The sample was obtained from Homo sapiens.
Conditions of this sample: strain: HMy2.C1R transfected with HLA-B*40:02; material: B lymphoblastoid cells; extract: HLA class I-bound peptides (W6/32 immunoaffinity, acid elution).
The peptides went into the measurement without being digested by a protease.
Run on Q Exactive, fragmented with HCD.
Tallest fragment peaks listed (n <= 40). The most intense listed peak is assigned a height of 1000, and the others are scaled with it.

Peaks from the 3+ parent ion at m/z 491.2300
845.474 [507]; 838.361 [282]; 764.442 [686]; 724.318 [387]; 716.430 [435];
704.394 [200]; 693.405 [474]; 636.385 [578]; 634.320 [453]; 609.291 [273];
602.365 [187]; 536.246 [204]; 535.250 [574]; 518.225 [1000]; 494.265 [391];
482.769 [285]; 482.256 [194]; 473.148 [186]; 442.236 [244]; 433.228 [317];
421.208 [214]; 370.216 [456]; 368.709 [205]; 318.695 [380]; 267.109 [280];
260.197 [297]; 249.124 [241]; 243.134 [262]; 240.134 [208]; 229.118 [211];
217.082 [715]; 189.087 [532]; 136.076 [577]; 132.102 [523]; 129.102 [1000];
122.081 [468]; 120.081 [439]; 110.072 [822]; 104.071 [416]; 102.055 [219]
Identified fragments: 102.055 (immonium E); 132.102 (y1); 136.076 (immonium Y); 240.134 (b2-H2O); 260.197 (y2); 421.208 (b3); 494.265 (y4); 518.225 (b4-NH3); 535.250 (b4); 609.291 (y5); 634.320 (b5); 724.318 (y6); 838.361 (y7)
Match: KEYNVNDDSM[Oxidation]KL
Confidence: near certain
Monoisotopic mass: 1470.6661 Da | Precursor mass error: +1.4 ppm | Species: Homo sapiens | Order not shown by the fragments: K1-Y3, S9-M10